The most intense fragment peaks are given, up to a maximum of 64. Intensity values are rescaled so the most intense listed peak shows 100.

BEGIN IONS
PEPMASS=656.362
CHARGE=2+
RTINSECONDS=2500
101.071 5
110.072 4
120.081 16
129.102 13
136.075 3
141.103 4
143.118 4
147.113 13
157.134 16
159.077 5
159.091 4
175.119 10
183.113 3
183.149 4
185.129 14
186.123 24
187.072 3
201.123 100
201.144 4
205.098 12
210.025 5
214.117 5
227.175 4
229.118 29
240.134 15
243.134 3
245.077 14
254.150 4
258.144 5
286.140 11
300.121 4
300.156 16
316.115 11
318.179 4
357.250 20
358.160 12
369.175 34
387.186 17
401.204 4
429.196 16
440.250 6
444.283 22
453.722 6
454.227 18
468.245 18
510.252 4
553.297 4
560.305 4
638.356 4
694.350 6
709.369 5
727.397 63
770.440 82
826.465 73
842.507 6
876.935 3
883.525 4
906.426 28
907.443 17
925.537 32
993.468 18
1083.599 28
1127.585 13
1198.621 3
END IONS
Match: DIGTVVAPDSPLK, firm
Elemental formula: C58H98N14O20 | Calculated mass: 1310.7082 Da | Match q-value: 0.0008 | Observed mass: 1310.709 Da | Stretches of unproven order: D1-I2, A7-D9, P11-L12
Annotated peaks: a(2) 201.123, y(8) 826.465, y(7) 727.397, b(4)-H2O 369.175, y(9) 925.537, b(2) 229.118, y(11) 1083.599, y(4) 444.283, y(3) 357.250, b(5)-H2O 468.245, b(4) 387.186, y(1) 147.113, y(1)-H2O 129.102, b(3) 286.140, a(3) 258.144, internal GT 159.077, internal PDSPL 510.252, internal PDS 300.121, b(7)-H2O 638.356
Likely also present: FGISPDEYVQR (2+), giving y(1) 175.119, b(2) 205.098, b(3) 318.179, y(5) 694.350, y(7) 906.426, y(8) 993.468

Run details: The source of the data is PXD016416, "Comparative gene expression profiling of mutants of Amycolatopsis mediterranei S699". Source organism: Amycolatopsis mediterranei S699. Conditions of this sample: material: cells. Digestion enzyme: trypsin. The mass spectrometer used for acquisition was Q Exactive.